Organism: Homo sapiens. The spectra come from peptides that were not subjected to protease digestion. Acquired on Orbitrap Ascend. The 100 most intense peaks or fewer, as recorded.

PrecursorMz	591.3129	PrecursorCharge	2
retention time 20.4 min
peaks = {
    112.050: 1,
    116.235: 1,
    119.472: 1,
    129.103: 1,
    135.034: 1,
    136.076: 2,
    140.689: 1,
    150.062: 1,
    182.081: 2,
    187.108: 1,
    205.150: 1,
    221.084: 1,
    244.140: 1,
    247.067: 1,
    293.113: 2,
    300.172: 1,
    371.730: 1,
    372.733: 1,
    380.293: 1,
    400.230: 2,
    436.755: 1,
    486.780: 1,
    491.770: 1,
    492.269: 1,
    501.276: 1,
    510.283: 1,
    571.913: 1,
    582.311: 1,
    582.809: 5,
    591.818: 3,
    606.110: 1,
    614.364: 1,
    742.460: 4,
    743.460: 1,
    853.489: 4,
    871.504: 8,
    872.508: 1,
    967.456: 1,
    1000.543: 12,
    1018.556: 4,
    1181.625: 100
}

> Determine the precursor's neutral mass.
1180.611 Da, where the mass equals 2 times (m/z − 1.00728).

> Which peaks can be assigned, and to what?
136.076 → immonium Y
182.081 → y1
293.113 → y2-H2O
371.730 → b6²⁺
491.770 → b8-H2O²⁺
582.311 → precursor-H2O²⁺
614.364 → b5
742.460 → b6
743.460 → b6+i
853.489 → b7-H2O
871.504 → b7
872.508 → b7+i
1000.543 → b8
1181.625 → precursor

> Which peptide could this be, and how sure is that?
KREVTKEEY (confidence 99%)